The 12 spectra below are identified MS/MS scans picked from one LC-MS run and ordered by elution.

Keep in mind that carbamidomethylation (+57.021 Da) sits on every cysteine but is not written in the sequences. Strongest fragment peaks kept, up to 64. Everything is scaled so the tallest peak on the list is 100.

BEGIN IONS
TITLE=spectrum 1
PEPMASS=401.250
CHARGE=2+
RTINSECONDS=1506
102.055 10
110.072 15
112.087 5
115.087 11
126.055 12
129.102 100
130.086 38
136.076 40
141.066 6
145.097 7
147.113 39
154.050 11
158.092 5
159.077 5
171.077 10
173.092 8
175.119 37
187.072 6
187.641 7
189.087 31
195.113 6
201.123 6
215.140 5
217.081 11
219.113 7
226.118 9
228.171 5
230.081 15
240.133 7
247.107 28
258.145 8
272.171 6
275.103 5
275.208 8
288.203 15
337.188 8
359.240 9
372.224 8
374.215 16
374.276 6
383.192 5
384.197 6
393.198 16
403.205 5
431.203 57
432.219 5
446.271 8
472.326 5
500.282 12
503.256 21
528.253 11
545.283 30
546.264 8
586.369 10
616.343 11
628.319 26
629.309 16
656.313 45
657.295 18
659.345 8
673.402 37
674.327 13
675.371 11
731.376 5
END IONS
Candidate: KSNALLR
Reliability: probable
Other candidates: none
Chemical formula: C34H64N12O10 | Backbone bonds with an ion: 5 of 6 | Residues whose order the peaks leave open: A4-L5
Annotated peaks:
112.09 → imm R-NH3
158.09 → y1-NH3
175.12 → y1
288.20 → y2
472.33 → y4
586.37 → y5
673.40 → y6

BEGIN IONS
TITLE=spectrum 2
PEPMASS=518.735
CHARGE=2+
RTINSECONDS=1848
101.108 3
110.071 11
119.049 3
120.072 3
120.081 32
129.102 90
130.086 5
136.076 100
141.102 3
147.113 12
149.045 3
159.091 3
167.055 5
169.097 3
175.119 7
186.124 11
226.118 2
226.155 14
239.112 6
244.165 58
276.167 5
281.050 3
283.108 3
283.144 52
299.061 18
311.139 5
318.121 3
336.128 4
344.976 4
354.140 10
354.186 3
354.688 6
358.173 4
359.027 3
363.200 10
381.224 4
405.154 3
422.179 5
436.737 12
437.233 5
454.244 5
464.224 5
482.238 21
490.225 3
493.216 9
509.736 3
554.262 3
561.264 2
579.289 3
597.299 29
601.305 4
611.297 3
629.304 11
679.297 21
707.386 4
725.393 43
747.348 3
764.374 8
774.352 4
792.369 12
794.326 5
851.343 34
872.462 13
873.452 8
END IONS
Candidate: GKGDWASCR
Reliability: probable
Other candidates: none
Chemical formula: C42H65N15O14S | Backbone bonds with an ion: 7 of 8 | Residues whose order the peaks leave open: S7-C8
Annotated peaks:
101.11 → imm K
159.09 → imm W
169.10 → b2-NH3
175.12 → y1
186.12 → b2
226.12 → b3-NH3
318.12 → y2-NH3
358.17 → b4
405.15 → y3-NH3
422.18 → y3
490.23 → y8²⁺
493.22 → y4
509.74 → parent-H2O²⁺
679.30 → y5
794.33 → y6
851.34 → y7

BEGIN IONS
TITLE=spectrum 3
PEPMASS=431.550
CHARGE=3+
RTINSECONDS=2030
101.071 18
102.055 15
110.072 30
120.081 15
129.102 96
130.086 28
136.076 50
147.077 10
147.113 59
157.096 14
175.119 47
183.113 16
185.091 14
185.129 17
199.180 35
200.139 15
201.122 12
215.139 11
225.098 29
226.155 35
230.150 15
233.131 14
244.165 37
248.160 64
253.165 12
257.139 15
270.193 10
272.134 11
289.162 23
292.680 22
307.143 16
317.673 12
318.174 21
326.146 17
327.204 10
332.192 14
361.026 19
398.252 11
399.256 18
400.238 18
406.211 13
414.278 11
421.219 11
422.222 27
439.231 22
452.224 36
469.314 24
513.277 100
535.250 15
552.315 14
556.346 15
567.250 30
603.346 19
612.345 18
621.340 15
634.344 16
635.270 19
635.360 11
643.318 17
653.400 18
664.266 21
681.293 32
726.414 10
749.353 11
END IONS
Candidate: LRQDVNDYNR
Reliability: confident
Other candidates: none
Chemical formula: C53H85N19O19 | Backbone bonds with an ion: 8 of 9 | Residues whose order the peaks leave open: L1-R2
Annotated peaks:
101.07 → imm Q
136.08 → imm Y
175.12 → y1
253.17 → b2-NH3
257.14 → b4²⁺
270.19 → b2
272.13 → y2-NH3
289.16 → y2
398.25 → b3
452.22 → y3
513.28 → b4
567.25 → y4
612.35 → b5
664.27 → y5-NH3
681.29 → y5
Probable co-eluting peptide: SHTLLSPSPKPK (3+), giving y1 147.11, b2 225.10, y2 244.17, b3 326.15, b4 439.23, y4 469.31, b5 552.32, y5 556.35, y6 653.40

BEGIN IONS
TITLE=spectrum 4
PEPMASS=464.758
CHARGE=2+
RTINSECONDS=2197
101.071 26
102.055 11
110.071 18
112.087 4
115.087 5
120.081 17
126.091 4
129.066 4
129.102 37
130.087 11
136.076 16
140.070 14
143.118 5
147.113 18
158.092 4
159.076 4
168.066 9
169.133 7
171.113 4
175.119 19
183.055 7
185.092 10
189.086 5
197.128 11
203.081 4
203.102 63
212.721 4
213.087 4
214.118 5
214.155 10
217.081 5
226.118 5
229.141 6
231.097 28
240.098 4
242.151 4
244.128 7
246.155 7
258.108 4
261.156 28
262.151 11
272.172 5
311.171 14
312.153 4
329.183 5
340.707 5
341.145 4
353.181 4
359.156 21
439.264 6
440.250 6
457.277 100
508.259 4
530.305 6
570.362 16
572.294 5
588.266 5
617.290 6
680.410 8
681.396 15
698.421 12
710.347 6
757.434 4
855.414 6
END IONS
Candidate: TEQIPVNK
Reliability: confident
Other candidates: none
Chemical formula: C40H69N11O14 | Backbone bonds with an ion: 5 of 7 | Residues whose order the peaks leave open: T1-E2, P5-V6
Annotated peaks:
101.07 → imm Q
102.06 → imm E
129.10 → y1-H2O
130.09 → y1-NH3
147.11 → y1
169.13 → internal PV-CO
197.13 → internal PV
203.10 → a2
213.09 → b2-H2O
214.12 → internal VN
214.16 → internal QI-CO
229.14 → y4²⁺
231.10 → b2
240.10 → internal EQ-H2O
242.15 → internal QI
244.13 → y2-NH3
258.11 → internal EQ
261.16 → y2
311.17 → internal PVN
341.15 → b3-H2O
359.16 → b3
439.26 → y4-H2O
440.25 → y4-NH3
457.28 → y4
570.36 → y5
681.40 → y6-NH3
698.42 → y6

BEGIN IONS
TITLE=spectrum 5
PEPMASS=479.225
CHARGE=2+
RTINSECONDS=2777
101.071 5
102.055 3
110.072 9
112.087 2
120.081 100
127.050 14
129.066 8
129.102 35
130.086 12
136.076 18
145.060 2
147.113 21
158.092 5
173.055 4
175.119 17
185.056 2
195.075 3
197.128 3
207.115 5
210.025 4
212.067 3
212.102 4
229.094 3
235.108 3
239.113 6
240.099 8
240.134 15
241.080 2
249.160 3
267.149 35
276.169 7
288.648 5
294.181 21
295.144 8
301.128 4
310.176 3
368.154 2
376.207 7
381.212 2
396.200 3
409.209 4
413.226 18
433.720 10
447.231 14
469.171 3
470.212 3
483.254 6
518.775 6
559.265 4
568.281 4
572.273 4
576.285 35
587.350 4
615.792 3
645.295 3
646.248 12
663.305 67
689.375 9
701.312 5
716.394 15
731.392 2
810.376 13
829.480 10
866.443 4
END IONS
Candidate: FFSEGTNR
Reliability: probable
Other candidates: none
Chemical formula: C42H60N12O14 | Backbone bonds with an ion: 4 of 7 | Residues whose order the peaks leave open: S3-E4, G5-N7
Annotated peaks:
102.06 → imm E
112.09 → imm R-NH3
120.08 → imm F
158.09 → y1-NH3
175.12 → y1
267.15 → a2
295.14 → b2
447.23 → y4
645.30 → y6-H2O
663.31 → y6
810.38 → y7

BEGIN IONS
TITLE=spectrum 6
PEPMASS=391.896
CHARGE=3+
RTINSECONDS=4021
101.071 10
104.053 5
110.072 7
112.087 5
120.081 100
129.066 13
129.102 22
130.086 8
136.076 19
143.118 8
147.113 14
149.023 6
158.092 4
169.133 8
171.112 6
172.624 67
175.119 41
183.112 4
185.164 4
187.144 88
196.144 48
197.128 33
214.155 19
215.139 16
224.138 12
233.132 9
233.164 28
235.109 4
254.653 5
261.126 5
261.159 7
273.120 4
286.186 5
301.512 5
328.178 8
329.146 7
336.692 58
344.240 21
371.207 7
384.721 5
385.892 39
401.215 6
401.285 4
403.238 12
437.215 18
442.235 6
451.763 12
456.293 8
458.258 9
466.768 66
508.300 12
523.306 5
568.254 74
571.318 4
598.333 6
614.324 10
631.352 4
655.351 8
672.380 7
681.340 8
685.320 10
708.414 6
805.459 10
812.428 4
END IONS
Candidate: LGTPPSLPHVR
Reliability: probable
Other candidates: none
Chemical formula: C53H88N16O14 | Backbone bonds with an ion: 6 of 10 | Residues whose order the peaks leave open: L1-G2, S6-L7, P8-V10
Annotated peaks:
110.07 → imm H
112.09 → imm R-NH3
143.12 → a2
158.09 → y1-NH3
171.11 → b2
175.12 → y1
254.65 → y4²⁺
301.51 → y8³⁺
385.89 → parent-H2O³⁺
403.24 → y7²⁺
451.76 → y8²⁺
508.30 → y4
708.41 → y6

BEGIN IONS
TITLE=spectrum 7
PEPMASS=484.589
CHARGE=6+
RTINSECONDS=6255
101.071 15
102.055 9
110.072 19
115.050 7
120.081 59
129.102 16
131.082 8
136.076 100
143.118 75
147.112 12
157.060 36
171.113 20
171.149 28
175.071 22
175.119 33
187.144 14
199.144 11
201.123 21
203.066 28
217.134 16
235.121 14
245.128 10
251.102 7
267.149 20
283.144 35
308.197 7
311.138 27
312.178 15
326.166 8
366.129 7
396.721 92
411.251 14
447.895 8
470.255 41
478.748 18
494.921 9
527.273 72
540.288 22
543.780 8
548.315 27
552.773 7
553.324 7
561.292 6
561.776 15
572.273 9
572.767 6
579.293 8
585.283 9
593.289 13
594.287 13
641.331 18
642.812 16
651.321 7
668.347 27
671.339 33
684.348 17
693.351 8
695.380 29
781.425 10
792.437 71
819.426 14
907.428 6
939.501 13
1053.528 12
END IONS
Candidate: VVDFAHHLEHVTPPLAQETLQEVHR
Reliability: probable
Other candidates: none
Chemical formula: C130H200N38O38 | Backbone bonds with an ion: 10 of 24 | Residues whose order the peaks leave open: D3-H10, V11-T12, L15-T19, E22-V23
Annotated peaks:
101.07 → imm Q
102.06 → imm E
110.07 → imm H
120.08 → imm F
171.15 → a2
175.12 → y1
199.14 → b2
308.20 → internal PPL
312.18 → y2
326.17 → b6-H2O²⁺
494.92 → b13³⁺
527.27 → b14³⁺
540.29 → y4
561.29 → y9-H2O²⁺
561.78 → y9-NH3²⁺
593.29 → b10²⁺
651.32 → b6-H2O
668.35 → y5
684.35 → b12-H2O²⁺
693.35 → b12²⁺
781.43 → y6
Probable co-eluting peptide: SDYFFPFSTGKR (3+), giving b2 203.07, b3 366.13, y5 548.32, y6 695.38, y7 792.44, y8 939.50

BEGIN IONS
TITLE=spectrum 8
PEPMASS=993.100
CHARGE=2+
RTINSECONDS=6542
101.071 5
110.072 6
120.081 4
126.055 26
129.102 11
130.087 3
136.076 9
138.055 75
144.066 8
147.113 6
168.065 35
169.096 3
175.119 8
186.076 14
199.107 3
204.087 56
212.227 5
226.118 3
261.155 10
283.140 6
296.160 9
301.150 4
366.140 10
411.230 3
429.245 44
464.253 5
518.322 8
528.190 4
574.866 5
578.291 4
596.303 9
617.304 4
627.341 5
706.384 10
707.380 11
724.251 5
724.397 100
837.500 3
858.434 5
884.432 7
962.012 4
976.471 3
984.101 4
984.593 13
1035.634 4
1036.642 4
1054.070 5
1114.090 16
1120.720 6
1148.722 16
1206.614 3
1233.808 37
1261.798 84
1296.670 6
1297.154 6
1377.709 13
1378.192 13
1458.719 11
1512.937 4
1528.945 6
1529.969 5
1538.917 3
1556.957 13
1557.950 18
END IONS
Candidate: RPLLVLGSQALLPPTPANK
Reliability: probable
Other candidates: none
Chemical formula: C91H157N25O24 | Backbone bonds with an ion: 7 of 18 | Residues whose order the peaks leave open: R1-A10, P14-T15, P16-A17
Annotated peaks:
101.07 → imm Q
129.10 → y1-H2O
130.09 → y1-NH3
147.11 → y1
169.10 → internal PA
199.11 → internal PT
261.16 → y2
283.14 → internal PAN
296.16 → internal PPT
429.25 → y4
464.25 → internal PPTPA
518.32 → b10²⁺
574.87 → b11²⁺
578.29 → internal PPTPAN
627.34 → y6
706.38 → y7-H2O
707.38 → y7-NH3
724.40 → y7
984.10 → parent-H2O²⁺
984.59 → parent-NH3²⁺
1035.63 → b10
1036.64 → b10 iso1
1120.72 → a11
1148.72 → b11
1233.81 → a12
1261.80 → b12
1538.92 → b15-H2O
1556.96 → b15
1557.95 → b15 iso1

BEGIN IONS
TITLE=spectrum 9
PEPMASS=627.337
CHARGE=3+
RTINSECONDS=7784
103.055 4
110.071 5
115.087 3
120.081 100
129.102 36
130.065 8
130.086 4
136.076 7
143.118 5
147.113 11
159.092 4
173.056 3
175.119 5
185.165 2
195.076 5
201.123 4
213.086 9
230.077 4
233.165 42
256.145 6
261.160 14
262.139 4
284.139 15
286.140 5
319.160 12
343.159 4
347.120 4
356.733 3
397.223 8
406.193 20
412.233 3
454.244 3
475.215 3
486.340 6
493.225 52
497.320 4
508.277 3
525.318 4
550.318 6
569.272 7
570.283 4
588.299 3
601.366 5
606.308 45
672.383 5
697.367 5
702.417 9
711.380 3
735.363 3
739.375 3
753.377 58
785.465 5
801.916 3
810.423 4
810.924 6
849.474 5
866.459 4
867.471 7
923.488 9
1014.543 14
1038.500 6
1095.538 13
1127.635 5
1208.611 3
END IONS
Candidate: FLKPWLGDGLFLSSGDK
Reliability: confident
Other candidates: none
Chemical formula: C90H134N20O24 | Backbone bonds with an ion: 13 of 16 | Residues whose order the peaks leave open: F1-L2, K3-W5
Annotated peaks:
120.08 → imm F
129.10 → y1-H2O
130.09 → y1-NH3
147.11 → y1
159.09 → imm W
173.06 → internal GD
201.12 → internal LS
230.08 → internal GDG
233.17 → a2
256.15 → internal PW-CO
261.16 → b2
262.14 → y2
284.14 → internal PW
286.14 → internal LGD
319.16 → y3
343.16 → internal LGDG
347.12 → internal SSGD
397.22 → internal PWL
406.19 → y4
412.23 → internal KPW
454.24 → internal PWLG
475.22 → y5-H2O
493.23 → y5
525.32 → internal LKPW
569.27 → internal PWLGD
588.30 → y6-H2O
606.31 → y6
672.38 → b5
735.36 → y7-H2O
753.38 → y7
785.47 → b6
801.92 → y15-NH3²⁺
810.42 → y15²⁺
810.92 → y15²⁺ iso1
866.46 → y8
923.49 → y9
1014.54 → b9
1038.50 → y10
1095.54 → y11
1127.64 → b10
1208.61 → y12

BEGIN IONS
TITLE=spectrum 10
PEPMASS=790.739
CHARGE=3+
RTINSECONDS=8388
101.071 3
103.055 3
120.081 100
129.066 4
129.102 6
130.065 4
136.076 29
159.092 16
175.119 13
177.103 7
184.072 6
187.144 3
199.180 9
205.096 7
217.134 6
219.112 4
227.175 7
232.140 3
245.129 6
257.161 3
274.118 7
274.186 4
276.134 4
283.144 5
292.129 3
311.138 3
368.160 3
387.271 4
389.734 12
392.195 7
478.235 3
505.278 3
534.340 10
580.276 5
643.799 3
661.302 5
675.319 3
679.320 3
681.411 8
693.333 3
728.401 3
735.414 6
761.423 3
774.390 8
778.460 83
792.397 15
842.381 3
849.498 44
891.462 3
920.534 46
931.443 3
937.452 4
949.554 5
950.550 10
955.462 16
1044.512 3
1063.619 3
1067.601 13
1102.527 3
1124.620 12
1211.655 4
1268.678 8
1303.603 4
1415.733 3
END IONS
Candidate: LLAM(ox)M(ox)TVYFGSGFAAPFFIVR
Reliability: confident
Other candidates: none
Chemical formula: C114H168N24O27S2 | Backbone bonds with an ion: 16 of 20 | Residues whose order the peaks leave open: A3-T6
Annotated peaks:
120.08 → imm F
136.08 → imm Y
175.12 → y1
177.10 → internal FG-CO
199.18 → a2
205.10 → internal FG
217.13 → internal PF-CO
219.11 → internal FA
227.18 → b2
245.13 → internal PF
257.16 → y2-NH3
274.12 → internal FGS-H2O
274.19 → y2
276.13 → internal GFA
283.14 → internal YF-CO
292.13 → internal FGS
311.14 → internal YF
368.16 → internal YFG
387.27 → y3
389.73 → y6²⁺
392.20 → internal PFF
505.28 → internal PFFI
534.34 → y4
675.32 → b6-H2O
681.41 → y5
693.33 → b6
728.40 → b7-CH4SO
774.39 → b7-H2O
778.46 → y6
792.40 → b7
849.50 → y7
891.46 → b8-CH4SO
920.53 → y8
937.45 → b8-H2O
955.46 → b8
1067.60 → y9
1102.53 → b9
1124.62 → y10
1211.66 → y11
1268.68 → y12
1303.60 → b12
1415.73 → y13

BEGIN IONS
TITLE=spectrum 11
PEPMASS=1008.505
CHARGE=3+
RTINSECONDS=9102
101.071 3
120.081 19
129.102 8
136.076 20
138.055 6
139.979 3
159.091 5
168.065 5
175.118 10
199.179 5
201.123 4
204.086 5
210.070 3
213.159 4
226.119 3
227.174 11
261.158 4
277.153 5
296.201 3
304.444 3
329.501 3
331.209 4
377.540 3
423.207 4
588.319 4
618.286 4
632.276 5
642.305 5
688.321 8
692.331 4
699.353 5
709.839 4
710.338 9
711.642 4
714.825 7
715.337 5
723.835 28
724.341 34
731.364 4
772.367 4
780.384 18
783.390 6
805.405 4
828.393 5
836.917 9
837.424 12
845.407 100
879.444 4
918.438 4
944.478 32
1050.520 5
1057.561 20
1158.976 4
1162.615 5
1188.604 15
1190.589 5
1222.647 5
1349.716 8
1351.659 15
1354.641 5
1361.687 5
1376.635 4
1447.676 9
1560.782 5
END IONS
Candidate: YSSEM(ox)RPTFFLAILYMLVPCWAGVR
Reliability: probable
Other candidates: none
Chemical formula: C141H211N33O35S3 | Backbone bonds with an ion: 11 of 24 | Residues whose order the peaks leave open: Y1-L11, P19-C20, W21-A22, G23-V24
Annotated peaks:
120.08 → imm F
136.08 → imm Y
159.09 → imm W
175.12 → y1
199.18 → internal IL-CO
213.16 → internal LV
227.17 → internal IL
261.16 → internal FL
277.15 → internal LY
331.21 → y3
423.21 → y7²⁺
588.32 → y5
688.32 → b11²⁺
714.83 → b12-H2O²⁺
715.34 → b12-NH3²⁺
723.84 → b12²⁺
724.34 → b12²⁺ iso1
780.38 → b13²⁺
828.39 → y7-NH3
836.92 → b14²⁺
837.42 → b14²⁺ iso1
845.41 → y7
918.44 → b15²⁺
944.48 → y8
1057.56 → y9
1188.60 → y10
1351.66 → y11
1560.78 → y13-NH3

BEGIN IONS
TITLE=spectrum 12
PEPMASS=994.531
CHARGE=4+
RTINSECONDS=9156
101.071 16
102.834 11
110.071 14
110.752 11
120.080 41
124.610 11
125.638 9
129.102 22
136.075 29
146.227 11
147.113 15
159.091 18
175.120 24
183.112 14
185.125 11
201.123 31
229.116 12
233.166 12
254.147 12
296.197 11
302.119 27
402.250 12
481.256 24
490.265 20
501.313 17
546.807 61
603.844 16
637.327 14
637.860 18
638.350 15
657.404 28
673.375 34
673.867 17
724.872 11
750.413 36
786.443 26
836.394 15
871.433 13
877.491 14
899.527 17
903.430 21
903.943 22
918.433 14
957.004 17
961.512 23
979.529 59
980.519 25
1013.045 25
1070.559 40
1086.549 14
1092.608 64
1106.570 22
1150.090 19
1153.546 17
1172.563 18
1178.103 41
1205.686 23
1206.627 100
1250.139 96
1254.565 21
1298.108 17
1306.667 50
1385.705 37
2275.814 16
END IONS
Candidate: DIVHTAITQIISALSGGSADLCGSRDPLQVLEGVVGAVR
Reliability: probable
Other candidates: none
Chemical formula: C170H288N50O57S | Backbone bonds with an ion: 18 of 38 | Residues whose order the peaks leave open: D1-I2, V3-A6, T8-Q9, S12-A13, G17-A19, L21-V30, G33-V34, G36-V38
Annotated peaks:
101.07 → imm Q
110.07 → imm H
175.12 → y1
201.12 → a2
229.12 → b2
402.25 → y4
481.26 → b9-H2O²⁺
490.27 → b9²⁺
501.31 → y5
546.81 → b10²⁺
637.33 → b6
637.86 → b12-H2O²⁺
638.35 → b12-NH3²⁺
657.40 → y7
673.38 → b13-H2O²⁺
673.87 → b13-NH3²⁺
750.41 → b7
786.44 → y8
899.53 → y9
961.51 → b9-H2O
979.53 → b9
1013.05 → y19²⁺
1070.56 → y20²⁺
1092.61 → b10
1178.10 → y23²⁺
1205.69 → b11
1206.63 → y24²⁺
1250.14 → y25²⁺
1306.67 → y26²⁺
1385.71 → y28²⁺

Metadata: Material from Mus musculus was analysed. The sample: genotype: wild type; material: intestine; extract: integral membrane fraction (carbonate-extracted); time: adult. The peptides result from digestion with trypsin.